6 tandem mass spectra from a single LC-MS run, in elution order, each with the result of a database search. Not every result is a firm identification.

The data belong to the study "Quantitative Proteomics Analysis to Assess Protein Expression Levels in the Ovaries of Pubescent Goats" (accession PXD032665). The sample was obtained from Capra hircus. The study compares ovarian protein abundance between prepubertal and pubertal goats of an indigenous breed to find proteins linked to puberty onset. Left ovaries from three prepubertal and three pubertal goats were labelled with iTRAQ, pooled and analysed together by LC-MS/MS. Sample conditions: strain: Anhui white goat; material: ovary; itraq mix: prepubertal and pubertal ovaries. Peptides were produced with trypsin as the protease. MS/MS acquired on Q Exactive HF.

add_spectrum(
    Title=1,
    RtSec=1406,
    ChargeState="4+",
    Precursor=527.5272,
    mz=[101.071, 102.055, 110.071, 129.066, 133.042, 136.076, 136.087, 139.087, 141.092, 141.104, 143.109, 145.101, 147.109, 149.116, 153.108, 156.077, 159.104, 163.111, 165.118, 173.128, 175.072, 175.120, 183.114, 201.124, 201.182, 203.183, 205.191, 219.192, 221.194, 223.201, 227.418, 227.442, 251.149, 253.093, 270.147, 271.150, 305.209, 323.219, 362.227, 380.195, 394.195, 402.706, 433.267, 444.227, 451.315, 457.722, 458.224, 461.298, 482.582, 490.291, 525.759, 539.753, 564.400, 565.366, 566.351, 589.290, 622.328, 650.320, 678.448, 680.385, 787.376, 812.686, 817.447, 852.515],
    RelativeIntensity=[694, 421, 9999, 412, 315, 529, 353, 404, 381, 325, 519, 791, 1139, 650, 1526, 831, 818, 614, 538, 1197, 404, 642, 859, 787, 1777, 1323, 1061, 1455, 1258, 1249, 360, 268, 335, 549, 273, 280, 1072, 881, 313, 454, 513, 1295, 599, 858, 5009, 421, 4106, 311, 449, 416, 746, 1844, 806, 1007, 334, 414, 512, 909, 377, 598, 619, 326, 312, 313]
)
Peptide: [+304.2054]-QGC[+57.0215]HQYVIHNN[+0.9840]K[+304.2054], tentative, 60% / [+304.2054]-QGC[+57.0215]HQYVIHN[+0.9840]NK[+304.2054], doubtful, 30%
Fragment annotation (top candidate):
Q immonium	101.071
H immonium	110.071
C(cam) immonium	133.042
Y immonium	136.076
int(IH)	251.149
whole tag	305.209
b(4)++	394.195
b(1)	433.267
y(1)	451.315
b(5)++	458.224
b(2)	490.291
b(6)++	539.753
y(2)	566.351
b(7)++	589.290
a(3)	622.328
b(3)	650.320
y(3)	680.385
b(4)	787.376
y(4)	817.447

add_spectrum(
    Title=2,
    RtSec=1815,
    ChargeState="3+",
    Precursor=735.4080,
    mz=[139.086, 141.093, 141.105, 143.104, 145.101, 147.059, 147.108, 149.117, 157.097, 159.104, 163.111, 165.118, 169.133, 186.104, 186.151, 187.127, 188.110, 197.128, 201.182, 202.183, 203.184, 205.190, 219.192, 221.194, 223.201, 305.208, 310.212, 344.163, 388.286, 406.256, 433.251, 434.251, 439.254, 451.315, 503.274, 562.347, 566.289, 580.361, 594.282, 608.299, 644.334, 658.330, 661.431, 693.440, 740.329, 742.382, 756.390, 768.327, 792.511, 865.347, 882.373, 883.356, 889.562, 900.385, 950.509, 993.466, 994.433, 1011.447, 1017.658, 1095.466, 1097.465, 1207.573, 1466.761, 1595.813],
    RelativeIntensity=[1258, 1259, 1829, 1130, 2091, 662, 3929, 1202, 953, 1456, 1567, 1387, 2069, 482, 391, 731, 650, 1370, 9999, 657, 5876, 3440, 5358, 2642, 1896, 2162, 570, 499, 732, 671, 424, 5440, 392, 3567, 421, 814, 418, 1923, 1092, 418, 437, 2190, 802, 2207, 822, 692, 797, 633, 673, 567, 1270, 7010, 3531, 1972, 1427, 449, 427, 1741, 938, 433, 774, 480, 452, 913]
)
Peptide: [+304.2054]-EC[+71.0371]C[+57.0215]DK[+304.2054]PVLEK[+304.2054], fairly confident, 90%
Fragment annotation:
whole tag	305.208
int(PVL)	310.212
a(1)	406.256
b(1)	434.251
int(PVLE)	439.254
y(1)	451.315
y(2)-H2O	562.347
y(2)	580.361
b(2)	608.299
b(5)++	658.330
y(6)++	661.431
y(3)	693.440
a(3)	740.329
b(7)++	756.390
b(3)	768.327
y(4)	792.511
b(4)-H2O	865.347
b(4)	883.356
y(5)	889.562

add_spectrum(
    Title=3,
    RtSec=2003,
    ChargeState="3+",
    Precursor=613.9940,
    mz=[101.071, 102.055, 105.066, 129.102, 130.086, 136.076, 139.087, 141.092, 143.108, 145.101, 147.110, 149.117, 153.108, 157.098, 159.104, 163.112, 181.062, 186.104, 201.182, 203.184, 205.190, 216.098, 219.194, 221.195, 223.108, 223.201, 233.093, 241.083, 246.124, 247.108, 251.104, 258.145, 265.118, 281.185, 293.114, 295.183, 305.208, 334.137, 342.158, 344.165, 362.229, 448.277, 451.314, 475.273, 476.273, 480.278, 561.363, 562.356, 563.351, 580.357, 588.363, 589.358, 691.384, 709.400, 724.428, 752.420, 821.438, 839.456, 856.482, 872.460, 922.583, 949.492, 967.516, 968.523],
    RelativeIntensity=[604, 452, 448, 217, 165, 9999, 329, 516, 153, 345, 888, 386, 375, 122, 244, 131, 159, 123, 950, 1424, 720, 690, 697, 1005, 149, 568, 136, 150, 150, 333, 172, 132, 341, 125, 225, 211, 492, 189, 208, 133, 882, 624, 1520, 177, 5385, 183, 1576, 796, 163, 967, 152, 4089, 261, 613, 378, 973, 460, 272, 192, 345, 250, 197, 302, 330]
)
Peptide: [+304.2054]-GNLYSQYEEK[+304.2054] selected as M+1, confident, 99%
Fragment annotation:
Q immonium	101.071
E immonium	102.055
Y immonium	136.076
int(SQ)	216.098
int(YE-CO)	265.118
int(YE)	293.114
whole tag	305.208
b(1)	362.229
a(2)	448.277
y(1)	451.314
b(2)	476.273
a(3)	561.363
y(2)-H2O	562.356
y(2)	580.357
b(3)	589.358
y(3)-H2O	691.384
y(3)	709.400
a(4)	724.428
b(4)	752.420
b(5)-H2O	821.438
b(5)	839.456
y(4)	872.460
b(6)-H2O	949.492
b(6)	967.516
b(6) iso1	968.523

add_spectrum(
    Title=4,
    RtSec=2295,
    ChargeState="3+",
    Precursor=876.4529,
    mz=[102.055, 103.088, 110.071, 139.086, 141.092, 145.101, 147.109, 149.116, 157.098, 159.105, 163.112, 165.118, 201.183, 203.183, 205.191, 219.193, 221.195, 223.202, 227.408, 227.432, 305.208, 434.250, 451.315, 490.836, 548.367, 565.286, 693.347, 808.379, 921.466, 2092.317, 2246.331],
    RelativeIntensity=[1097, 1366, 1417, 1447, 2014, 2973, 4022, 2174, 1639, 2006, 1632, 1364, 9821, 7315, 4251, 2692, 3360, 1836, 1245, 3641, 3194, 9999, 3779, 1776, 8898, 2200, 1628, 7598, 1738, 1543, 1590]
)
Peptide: [+304.2054]-EMQDLSEFC[+57.0215]SDK[+304.2054]PK[+304.2054] selected as M+1, confident, 99%
Fragment annotation:
E immonium	102.055
whole tag	305.208
b(1)	434.250
y(1)	451.315
y(3)++	490.836
y(2)	548.367
b(2)	565.286
b(3)	693.347
b(4)	808.379
b(5)	921.466

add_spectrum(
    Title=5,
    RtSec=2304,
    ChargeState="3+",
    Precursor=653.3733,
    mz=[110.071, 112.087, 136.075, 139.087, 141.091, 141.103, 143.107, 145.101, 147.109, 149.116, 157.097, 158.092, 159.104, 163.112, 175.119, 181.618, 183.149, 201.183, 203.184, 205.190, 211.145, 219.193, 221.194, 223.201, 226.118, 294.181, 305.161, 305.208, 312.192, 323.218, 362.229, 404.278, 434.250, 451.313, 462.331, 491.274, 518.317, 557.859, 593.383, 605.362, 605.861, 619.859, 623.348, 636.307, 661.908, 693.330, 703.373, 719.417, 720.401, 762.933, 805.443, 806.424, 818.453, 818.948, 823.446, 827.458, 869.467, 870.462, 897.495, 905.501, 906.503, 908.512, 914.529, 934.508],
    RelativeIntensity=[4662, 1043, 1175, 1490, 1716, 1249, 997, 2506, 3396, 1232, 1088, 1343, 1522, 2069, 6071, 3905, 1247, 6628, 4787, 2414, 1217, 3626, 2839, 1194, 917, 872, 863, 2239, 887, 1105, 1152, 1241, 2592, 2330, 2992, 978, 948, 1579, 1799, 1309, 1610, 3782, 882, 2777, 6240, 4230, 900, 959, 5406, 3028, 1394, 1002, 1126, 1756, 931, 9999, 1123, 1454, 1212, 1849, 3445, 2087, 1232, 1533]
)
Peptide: [+304.2054]-ESD[+57.0215]IK[+304.2054]PLTSFR, leaning, 70%
Fragment annotation:
R-NH3 immonium	112.087
y(1)-NH3	158.092
y(1)	175.119
int(PLT-H2O)	294.181
y(2)-NH3	305.161
whole tag	305.208
int(PLT)	312.192
b(1)	434.250
b(5)++	619.859
y(5)	623.348
b(3)	693.330
y(6)-NH3	703.373
y(9)++	719.417
y(6)	720.401
y(10)++	762.933
b(4)	806.424

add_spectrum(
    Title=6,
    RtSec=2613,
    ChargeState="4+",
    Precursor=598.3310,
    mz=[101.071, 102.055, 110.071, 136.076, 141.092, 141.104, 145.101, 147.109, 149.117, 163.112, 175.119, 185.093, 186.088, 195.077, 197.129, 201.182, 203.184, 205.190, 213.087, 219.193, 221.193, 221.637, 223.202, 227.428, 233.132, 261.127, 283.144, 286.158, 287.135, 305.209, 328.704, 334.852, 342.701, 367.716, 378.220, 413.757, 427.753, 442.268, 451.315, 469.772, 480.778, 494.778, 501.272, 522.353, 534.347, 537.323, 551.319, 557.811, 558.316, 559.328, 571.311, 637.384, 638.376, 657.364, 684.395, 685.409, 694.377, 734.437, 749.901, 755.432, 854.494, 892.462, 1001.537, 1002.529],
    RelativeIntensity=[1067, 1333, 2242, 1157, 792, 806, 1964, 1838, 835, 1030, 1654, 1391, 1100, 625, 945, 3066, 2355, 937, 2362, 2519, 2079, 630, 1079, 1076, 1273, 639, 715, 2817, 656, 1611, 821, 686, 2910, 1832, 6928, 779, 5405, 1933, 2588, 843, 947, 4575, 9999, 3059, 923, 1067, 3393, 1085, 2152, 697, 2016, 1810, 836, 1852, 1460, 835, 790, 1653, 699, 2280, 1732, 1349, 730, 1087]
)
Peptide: [+304.2054]-HEIAVM[+15.9949]LLEGGANPDAK[+304.2054] selected as M+1, confident, 98%
Fragment annotation:
E immonium	102.055
H immonium	110.071
int(PD-CO)	185.093
int(AN)	186.088
int(PD)	213.087
b(1)++	221.637
int(M[+15.9949]L-CO)	233.132
int(M[+15.9949]L)	261.127
b(2)++	286.158
whole tag	305.209
b(3)++	342.701
y(4)++	367.716
b(4)++	378.220
b(5)++	427.753
b(1)	442.268
y(1)	451.315
b(6)++	501.272
y(2)	522.353
b(7)++	557.811
b(7)++ iso1	558.316
b(2)	571.311
y(3)	637.384
b(3)	684.395
y(4)	734.437
b(4)	755.432
b(5)	854.494
b(6)	1001.537